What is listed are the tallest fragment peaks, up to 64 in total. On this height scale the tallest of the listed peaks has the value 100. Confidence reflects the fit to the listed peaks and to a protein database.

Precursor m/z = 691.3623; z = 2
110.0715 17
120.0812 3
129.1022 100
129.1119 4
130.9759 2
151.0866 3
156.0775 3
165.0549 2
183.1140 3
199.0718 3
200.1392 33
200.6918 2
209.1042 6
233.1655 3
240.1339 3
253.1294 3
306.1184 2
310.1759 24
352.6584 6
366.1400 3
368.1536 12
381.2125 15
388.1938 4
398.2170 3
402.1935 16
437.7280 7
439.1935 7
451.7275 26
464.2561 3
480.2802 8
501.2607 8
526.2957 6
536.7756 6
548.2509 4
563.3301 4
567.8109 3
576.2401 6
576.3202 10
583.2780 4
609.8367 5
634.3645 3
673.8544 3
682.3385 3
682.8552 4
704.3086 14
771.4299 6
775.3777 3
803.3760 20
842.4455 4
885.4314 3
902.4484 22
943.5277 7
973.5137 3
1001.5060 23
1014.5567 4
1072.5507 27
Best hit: TEHAHQVVVAKY
Estimated confidence: secure
Error: -3.6 ppm
Bond coverage: 8 of 11
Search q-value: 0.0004
Protein match: WD repeat-containing protein 1 (WDR1, O75083)
Residues: 55-66
Protein's organism: Homo sapiens
Observed mass: 1380.710 Da
Stretches of unproven order: T1-E2, H5-Q6, K11-Y12
Ions assigned: 110.0715 = immonium H | 200.1392 = int(AK) | 209.1042 = int(HA) | 310.1759 = y2 | 352.6584 = b6(2+) | 368.1536 = b3 | 381.2125 = y3 | 402.1935 = b7(2+) | 439.1935 = b4 | 451.7275 = b8(2+) | 480.2802 = y4 | 501.2607 = b9(2+) | 536.7756 = b10(2+) | 567.8109 = y10-NH3(2+) | 576.3202 = y10(2+) | 682.8552 = precursor-NH3(2+) | 704.3086 = b6 | 775.3777 = a7 | 803.3760 = b7 | 885.4314 = b8-NH3 | 902.4484 = b8 | 943.5277 = y8 | 973.5137 = a9 | 1001.5060 = b9 | 1014.5567 = y9 | 1072.5507 = b10

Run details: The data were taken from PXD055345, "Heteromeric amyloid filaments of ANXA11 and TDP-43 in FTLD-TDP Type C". Biological source: Homo sapiens. Recorded for this sample: material: prefrontal cortex, sarkosyl-insoluble filament extract; clinical group: FTLD-TDP type C; extract: sarkosyl-insoluble, chymotrypsin digest; fraction: 3. The proteins had been digested by chymotrypsin. MS2 spectra: HCD, acquired on Q Exactive Plus.